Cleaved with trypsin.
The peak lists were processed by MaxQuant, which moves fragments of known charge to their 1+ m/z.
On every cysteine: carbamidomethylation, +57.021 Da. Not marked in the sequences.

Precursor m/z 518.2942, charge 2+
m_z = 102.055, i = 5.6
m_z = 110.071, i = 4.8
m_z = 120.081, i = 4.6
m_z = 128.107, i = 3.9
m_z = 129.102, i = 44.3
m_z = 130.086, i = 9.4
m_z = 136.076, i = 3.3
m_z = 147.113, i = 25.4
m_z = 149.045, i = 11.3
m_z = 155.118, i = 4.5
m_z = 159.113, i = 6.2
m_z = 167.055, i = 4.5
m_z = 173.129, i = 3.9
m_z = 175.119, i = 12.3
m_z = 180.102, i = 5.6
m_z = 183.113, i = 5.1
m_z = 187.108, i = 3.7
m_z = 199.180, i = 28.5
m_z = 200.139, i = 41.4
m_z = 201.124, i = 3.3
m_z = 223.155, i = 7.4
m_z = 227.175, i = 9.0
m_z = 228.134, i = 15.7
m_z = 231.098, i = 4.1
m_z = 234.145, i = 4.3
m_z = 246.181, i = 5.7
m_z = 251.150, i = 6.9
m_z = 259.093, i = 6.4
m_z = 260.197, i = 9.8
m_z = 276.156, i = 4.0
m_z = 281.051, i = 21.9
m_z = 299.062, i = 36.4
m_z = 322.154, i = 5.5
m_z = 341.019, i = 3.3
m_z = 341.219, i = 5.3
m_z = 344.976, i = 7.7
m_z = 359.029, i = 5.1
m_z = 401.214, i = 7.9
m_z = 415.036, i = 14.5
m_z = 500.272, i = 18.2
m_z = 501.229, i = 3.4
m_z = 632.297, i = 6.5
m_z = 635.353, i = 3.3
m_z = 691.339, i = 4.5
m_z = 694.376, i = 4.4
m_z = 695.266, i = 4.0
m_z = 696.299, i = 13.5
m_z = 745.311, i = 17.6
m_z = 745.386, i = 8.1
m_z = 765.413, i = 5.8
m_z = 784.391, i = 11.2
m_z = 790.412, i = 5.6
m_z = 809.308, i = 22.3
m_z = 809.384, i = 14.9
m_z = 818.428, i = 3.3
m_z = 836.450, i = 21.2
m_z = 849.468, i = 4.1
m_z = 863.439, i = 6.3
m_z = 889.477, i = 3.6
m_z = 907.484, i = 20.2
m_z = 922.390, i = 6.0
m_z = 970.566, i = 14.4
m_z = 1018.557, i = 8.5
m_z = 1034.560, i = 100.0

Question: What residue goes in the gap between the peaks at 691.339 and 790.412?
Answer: Between the peaks lies a gap of 99.073, matching valine (V), for which the residue mass is 99.068.

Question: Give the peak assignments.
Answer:
147.113 → y1
246.181 → y2
694.376 → y6
765.413 → y7
836.450 → y8
907.484 → y9
200.139 → b2
691.339 → b7
790.412 → b8
889.477 → b9
129.102 → y1-H2O
130.086 → y1-NH3
183.113 → b2-NH3
102.055 → E immonium
136.076 → Y immonium

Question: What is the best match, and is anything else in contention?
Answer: KAAAYGEVVK - 99%

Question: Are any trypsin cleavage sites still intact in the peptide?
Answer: Missed cleavage count: 1; located after K1.

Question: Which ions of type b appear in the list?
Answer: b2, b7, b8 and b9.

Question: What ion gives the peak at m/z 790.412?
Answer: m/z: 790.412 | Ion: b8 | Description: the first 8 residues (KAAAYGEV), charge 1+